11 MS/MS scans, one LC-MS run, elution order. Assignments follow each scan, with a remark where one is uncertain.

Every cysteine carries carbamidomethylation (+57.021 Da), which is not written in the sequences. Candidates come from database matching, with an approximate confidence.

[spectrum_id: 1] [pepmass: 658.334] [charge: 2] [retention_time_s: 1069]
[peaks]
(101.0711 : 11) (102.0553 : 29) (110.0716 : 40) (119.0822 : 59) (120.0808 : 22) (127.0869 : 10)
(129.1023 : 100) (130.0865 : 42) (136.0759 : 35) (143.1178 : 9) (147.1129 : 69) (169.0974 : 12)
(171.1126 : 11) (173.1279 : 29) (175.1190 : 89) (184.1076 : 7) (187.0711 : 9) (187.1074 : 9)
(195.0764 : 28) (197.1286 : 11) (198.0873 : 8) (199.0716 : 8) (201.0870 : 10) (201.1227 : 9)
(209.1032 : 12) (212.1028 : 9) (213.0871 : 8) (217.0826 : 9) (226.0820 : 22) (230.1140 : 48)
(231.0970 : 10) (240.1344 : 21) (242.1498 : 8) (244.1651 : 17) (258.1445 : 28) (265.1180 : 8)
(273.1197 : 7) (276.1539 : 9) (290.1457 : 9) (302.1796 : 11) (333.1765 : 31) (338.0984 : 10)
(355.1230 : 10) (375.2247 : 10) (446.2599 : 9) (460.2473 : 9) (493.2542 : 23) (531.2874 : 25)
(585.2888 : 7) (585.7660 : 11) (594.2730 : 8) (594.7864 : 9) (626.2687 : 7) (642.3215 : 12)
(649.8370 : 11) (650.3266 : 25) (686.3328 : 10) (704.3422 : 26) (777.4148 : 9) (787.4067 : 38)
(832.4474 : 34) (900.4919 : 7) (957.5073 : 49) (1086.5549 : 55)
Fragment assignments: 175.1190 = y1, 290.1457 = y2, 460.2473 = y4, 531.2874 = y5, 787.4067 = y7, 900.4919 = y8, 957.5073 = y9, 1086.5549 = y10, 230.1140 = b2, 273.1197 = y2-NH3, 642.3215 = y6-NH3, 212.1028 = b2-H2O, 213.0871 = b2-NH3, 242.1498 = internal AAV, 101.0711 = imm. Q, 102.0553 = imm. E
Peptide call: TQEGLQQAAVDR, probability 99%

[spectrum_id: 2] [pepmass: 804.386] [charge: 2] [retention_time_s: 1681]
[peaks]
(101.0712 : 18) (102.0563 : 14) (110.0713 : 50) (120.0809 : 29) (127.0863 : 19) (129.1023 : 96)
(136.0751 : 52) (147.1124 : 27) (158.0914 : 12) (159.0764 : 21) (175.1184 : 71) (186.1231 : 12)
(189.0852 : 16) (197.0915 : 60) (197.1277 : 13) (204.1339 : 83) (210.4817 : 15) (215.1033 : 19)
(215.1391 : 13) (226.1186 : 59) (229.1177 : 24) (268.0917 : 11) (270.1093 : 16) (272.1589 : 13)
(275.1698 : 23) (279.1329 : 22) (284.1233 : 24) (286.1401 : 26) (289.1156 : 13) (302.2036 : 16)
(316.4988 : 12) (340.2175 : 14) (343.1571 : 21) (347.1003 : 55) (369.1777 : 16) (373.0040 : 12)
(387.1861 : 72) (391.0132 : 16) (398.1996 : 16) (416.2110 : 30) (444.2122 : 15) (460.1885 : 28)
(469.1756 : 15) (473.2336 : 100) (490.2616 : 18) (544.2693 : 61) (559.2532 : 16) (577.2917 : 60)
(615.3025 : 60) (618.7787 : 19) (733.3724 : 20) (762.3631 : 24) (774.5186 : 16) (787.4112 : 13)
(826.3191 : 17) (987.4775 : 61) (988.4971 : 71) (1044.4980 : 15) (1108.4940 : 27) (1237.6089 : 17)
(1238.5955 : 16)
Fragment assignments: 147.1124 = y1, 204.1339 = y2, 275.1698 = y3, 490.2616 = y5, 577.2917 = y6, 733.3724 = y8, 1108.4940 = y12, 159.0764 = b2, 272.1589 = b3, 387.1861 = b4, 129.1023 = y1-H2O, 186.1231 = y2-H2O, 473.2336 = y5-NH3, 987.4775 = y11-CH4SO, 1044.4980 = y12-CH4SO, 369.1777 = b4-H2O, 286.1401 = internal GID, 343.1571 = internal DLGG, 101.0712 = imm. Q
Peptide call: TGIDLGGNM[Oxidation]GVSSQAGK, probability 99%

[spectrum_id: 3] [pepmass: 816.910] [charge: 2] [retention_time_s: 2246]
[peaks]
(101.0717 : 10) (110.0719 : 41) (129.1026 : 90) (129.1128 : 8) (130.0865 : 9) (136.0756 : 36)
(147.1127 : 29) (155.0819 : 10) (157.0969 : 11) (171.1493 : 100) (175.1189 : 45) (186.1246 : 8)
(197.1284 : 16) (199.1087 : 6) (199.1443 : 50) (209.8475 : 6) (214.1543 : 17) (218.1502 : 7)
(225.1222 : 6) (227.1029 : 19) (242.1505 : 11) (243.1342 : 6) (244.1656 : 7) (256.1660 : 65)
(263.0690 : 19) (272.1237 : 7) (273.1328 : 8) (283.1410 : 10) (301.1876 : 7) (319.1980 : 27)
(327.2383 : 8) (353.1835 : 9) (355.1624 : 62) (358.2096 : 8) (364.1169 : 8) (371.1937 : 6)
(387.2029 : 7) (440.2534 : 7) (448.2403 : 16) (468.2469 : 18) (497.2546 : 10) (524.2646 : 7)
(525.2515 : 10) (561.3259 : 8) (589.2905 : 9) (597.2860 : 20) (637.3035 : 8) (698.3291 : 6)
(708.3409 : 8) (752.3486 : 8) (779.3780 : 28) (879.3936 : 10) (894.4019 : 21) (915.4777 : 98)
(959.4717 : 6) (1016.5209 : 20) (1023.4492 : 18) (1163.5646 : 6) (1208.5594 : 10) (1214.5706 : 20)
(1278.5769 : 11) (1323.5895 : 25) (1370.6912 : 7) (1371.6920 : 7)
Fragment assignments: 147.1127 = y1, 218.1502 = y2, 319.1980 = y3, 448.2403 = y4, 561.3259 = y5, 915.4777 = y8, 1016.5209 = y9, 1163.5646 = y10, 1278.5769 = y11, 199.1443 = b2, 256.1660 = b3, 129.1026 = y1-H2O, 130.0865 = y1-NH3, 301.1876 = y3-H2O, 171.1493 = a2, 272.1237 = internal GVD, 353.1835 = internal EQL-H2O, 355.1624 = internal PEQ, 364.1169 = internal DM[Oxidation]T, 371.1937 = internal EQL, 468.2469 = internal PEQL, 597.2860 = internal PEQLE, 101.0717 = imm. Q
Peptide call: VVGVDM[Oxidation]TPEQLETAK, probability 99%

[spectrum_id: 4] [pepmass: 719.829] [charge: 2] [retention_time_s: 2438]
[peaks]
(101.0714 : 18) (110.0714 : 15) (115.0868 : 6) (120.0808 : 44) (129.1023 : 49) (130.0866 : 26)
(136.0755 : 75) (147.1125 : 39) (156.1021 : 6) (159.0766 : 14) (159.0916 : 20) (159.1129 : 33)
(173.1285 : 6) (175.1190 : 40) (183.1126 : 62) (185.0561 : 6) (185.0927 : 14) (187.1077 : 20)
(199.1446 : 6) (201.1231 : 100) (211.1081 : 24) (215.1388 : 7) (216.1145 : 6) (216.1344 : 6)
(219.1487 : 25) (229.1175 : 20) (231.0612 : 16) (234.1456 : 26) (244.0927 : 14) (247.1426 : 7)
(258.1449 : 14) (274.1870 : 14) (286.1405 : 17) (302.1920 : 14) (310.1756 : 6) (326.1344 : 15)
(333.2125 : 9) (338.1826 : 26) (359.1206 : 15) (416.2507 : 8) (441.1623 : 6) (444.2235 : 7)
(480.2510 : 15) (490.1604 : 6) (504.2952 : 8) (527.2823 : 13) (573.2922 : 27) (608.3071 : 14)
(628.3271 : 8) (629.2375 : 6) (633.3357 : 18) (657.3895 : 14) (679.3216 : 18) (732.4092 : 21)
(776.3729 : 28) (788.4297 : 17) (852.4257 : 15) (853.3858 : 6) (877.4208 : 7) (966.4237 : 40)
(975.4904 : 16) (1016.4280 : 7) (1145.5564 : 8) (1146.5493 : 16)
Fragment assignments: 147.1125 = y1, 234.1456 = y2, 333.2125 = y3, 480.2510 = y4, 608.3071 = y5, 852.4257 = y7, 229.1175 = b2, 129.1023 = y1-H2O, 130.0866 = y1-NH3, 216.1344 = y2-H2O, 416.2507 = y4-CH4SO, 657.3895 = y6-CH4SO, 788.4297 = y7-CH4SO, 1146.5493 = y10-CH4SO, 211.1081 = b2-H2O, 326.1344 = b3-H2O, 441.1623 = b4-H2O, 201.1231 = a2, 359.1206 = internal DDQ, 490.1604 = internal DDQM, 101.0714 = imm. Q
Peptide call: EVDDQMLQM[Oxidation]VSK, probability 99%

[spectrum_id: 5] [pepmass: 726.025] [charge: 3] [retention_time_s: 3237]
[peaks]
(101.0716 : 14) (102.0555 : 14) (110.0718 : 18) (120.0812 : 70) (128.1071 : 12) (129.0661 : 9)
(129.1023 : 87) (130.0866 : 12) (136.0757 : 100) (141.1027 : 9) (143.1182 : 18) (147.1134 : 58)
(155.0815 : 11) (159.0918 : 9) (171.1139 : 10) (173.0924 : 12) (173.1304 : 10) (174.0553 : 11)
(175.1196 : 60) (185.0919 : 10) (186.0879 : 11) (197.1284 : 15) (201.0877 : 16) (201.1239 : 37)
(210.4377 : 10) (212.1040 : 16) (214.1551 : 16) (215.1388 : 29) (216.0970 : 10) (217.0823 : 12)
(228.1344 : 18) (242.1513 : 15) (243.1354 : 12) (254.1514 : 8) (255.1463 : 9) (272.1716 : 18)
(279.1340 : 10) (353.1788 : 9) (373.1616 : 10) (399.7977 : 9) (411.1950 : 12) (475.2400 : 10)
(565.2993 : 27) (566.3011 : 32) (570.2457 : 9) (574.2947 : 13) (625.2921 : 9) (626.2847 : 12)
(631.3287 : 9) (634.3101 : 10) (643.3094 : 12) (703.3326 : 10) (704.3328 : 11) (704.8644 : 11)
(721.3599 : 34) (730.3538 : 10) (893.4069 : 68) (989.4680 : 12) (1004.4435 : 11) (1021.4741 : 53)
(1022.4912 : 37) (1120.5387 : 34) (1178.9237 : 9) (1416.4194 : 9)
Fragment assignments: 175.1196 = y1, 272.1716 = y2, 721.3599 = y6, 893.4069 = y8, 1021.4741 = y9, 1120.5387 = y10, 242.1513 = b2, 643.3094 = b7, 255.1463 = y2-NH3, 704.3328 = y6-NH3, 1004.4435 = y9-NH3, 625.2921 = b7-H2O, 626.2847 = b7-NH3, 101.0716 = a1, 214.1551 = a2, 228.1344 = internal GGL, 102.0555 = imm. E, 120.0812 = imm. F
Peptide call: QLAESGGLQTAVQGDSNTFPR, probability 90%

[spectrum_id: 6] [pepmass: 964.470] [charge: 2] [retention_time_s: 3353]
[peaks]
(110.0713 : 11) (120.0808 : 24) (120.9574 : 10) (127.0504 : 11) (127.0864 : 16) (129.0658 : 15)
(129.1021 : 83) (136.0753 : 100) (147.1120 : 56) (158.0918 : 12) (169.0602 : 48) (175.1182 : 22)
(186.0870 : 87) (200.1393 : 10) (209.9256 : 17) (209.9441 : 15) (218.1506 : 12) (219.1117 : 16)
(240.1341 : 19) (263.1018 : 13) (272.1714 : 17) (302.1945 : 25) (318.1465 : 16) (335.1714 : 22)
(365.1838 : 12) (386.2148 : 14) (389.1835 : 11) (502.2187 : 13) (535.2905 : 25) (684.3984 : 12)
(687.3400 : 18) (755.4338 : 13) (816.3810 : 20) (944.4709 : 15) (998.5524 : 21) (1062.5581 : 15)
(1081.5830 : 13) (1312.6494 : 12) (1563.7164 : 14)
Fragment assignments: 147.1120 = y1, 218.1506 = y2, 365.1838 = y3, 535.2905 = y5, 1062.5581 = y11, 186.0870 = b2, 129.1021 = y1-H2O, 200.1393 = y2-H2O, 684.3984 = y7-CH4SO, 755.4338 = y8-CH4SO, 169.0602 = b2-NH3, 158.0918 = a2, 318.1465 = internal GLM[Oxidation], 389.1835 = internal GLM[Oxidation]A, 120.0808 = imm. F
Peptide call: GQFDVATM[Oxidation]GSVANVGLM[Oxidation]AK, probability 90%

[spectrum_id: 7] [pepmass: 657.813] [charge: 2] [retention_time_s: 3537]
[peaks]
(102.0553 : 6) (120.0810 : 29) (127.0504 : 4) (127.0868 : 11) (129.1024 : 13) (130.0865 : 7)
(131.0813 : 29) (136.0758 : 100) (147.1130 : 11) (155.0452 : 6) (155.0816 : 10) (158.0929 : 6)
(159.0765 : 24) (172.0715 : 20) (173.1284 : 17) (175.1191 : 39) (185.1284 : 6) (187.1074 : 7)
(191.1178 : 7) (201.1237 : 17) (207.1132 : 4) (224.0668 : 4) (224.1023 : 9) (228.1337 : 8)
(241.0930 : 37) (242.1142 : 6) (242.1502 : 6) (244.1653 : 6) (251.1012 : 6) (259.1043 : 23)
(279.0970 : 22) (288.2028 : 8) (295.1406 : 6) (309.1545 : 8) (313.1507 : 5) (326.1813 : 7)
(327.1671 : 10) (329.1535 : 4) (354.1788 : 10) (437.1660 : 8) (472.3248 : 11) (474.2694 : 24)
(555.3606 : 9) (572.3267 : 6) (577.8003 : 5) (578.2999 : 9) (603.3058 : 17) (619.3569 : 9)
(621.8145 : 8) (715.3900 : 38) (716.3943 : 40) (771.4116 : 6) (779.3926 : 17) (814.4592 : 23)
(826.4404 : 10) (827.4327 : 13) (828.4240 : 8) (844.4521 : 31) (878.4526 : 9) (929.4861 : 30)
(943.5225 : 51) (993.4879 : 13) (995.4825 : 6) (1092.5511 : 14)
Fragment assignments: 175.1191 = y1, 288.2028 = y2, 472.3248 = y4, 619.3569 = y5, 779.3926 = y6, 878.4526 = y7, 993.4879 = y8, 159.0765 = b2, 437.1660 = b4, 158.0929 = y1-NH3, 555.3606 = y5-CH4SO, 715.3900 = y6-CH4SO, 814.4592 = y7-CH4SO, 929.4861 = y8-CH4SO, 1092.5511 = y9-CH4SO, 131.0813 = a2, 136.0758 = imm. Y
Peptide call: SAYDVCM[Oxidation]ALLR, probability 99%

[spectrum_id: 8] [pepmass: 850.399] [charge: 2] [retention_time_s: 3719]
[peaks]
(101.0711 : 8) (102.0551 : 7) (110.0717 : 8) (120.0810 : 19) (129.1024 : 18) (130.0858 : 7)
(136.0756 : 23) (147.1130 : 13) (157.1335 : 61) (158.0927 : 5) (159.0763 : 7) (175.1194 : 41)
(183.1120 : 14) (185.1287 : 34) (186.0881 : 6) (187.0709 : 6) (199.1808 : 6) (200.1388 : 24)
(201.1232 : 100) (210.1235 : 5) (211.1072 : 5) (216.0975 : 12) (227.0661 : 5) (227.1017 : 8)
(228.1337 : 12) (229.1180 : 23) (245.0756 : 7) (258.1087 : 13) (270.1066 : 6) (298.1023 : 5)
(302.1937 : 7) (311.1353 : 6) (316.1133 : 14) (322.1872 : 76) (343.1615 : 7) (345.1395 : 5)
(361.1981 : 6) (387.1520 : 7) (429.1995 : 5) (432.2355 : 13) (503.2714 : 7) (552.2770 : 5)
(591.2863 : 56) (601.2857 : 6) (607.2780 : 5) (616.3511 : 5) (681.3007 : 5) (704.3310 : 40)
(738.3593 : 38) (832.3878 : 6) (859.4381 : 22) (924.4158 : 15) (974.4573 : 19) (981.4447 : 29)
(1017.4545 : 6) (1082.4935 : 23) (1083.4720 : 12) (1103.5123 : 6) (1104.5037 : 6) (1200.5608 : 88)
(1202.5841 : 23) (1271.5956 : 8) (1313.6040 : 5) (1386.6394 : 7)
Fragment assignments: 175.1194 = y1, 361.1981 = y2, 432.2355 = y3, 503.2714 = y4, 616.3511 = y5, 859.4381 = y7, 974.4573 = y8, 1103.5123 = y9, 1200.5608 = y10, 1271.5956 = y11, 1386.6394 = y12, 185.1287 = b2, 429.1995 = b4, 158.0927 = y1-NH3, 157.1335 = a2, 298.1023 = internal EDA-H2O, 316.1133 = internal EDA, 102.0551 = imm. E
Peptide call: AIEDAPEDNELAAWR, probability 99%

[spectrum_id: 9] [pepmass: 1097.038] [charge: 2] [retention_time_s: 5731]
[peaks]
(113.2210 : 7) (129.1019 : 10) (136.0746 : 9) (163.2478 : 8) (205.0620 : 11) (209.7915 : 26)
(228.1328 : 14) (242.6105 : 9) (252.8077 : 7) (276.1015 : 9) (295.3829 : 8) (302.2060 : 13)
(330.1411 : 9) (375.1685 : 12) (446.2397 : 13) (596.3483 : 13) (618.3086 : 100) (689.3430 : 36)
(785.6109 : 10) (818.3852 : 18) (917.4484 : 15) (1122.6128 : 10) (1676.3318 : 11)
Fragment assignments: 618.3086 = y6, 689.3430 = y7, 818.3852 = y8, 917.4484 = y9, 228.1328 = b3, 375.1685 = b4, 129.1019 = y1-H2O, 205.0620 = internal GM[Oxidation], 276.1015 = internal AGM[Oxidation]
Peptide call: VAGM[Oxidation]VFDDALGAIVEAPGDTTK, probability 90%

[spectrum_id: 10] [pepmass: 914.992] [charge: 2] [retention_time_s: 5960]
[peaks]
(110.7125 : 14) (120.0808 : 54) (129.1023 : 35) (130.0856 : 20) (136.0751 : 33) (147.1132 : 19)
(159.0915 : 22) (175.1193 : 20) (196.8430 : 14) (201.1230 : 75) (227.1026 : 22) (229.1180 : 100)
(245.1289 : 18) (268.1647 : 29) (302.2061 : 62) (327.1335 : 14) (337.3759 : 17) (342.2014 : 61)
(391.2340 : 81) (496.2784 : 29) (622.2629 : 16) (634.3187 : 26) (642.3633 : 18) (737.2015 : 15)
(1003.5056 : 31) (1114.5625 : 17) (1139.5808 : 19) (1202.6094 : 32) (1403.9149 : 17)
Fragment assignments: 147.1132 = y1, 391.2340 = y3, 634.3187 = y5, 1202.6094 = y11, 229.1180 = b2, 342.2014 = b3, 129.1023 = y1-H2O, 130.0856 = y1-NH3, 1114.5625 = y10-NH3, 496.2784 = b5-H2O, 201.1230 = a2, 227.1026 = internal EP, 245.1289 = internal PF, 120.0808 = imm. F
Peptide call: DLIATLAQGQALNEPFK, probability 90%

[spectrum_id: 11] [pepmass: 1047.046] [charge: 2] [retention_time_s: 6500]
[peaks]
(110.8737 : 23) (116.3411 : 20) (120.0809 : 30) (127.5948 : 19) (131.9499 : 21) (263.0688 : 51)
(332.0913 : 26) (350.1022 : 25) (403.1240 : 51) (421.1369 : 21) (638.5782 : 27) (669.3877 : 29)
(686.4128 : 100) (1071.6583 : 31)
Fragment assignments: 686.4128 = y7, 263.0688 = b2, 350.1022 = b3, 421.1369 = b4, 669.3877 = y7-NH3, 332.0913 = b3-H2O, 403.1240 = b4-H2O
Peptide call: M[Oxidation]DSALSSSDISALIGLQGALK, probability 60%; alternatively anything else, probability 40%

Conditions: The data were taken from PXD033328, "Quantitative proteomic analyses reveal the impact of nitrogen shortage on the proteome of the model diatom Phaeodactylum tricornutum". The sample comes from Phaeodactylum tricornutum. 20 µg protein stacked in NuPAGE gel, in-gel trypsin digestion, tip-based strong cation exchange into 4 fractions, C18 desalting; nanoLC (Reprosil C18, 140 min gradient) on Q Exactive HF, data-dependent MS/MS. Experimental condition: strain: Pt1 CCMP2561; material: cells; time: 7 days. Enzymatic digestion was performed using trypsin. Note that the data were acquired on Q Exactive HF with HCD fragmentation.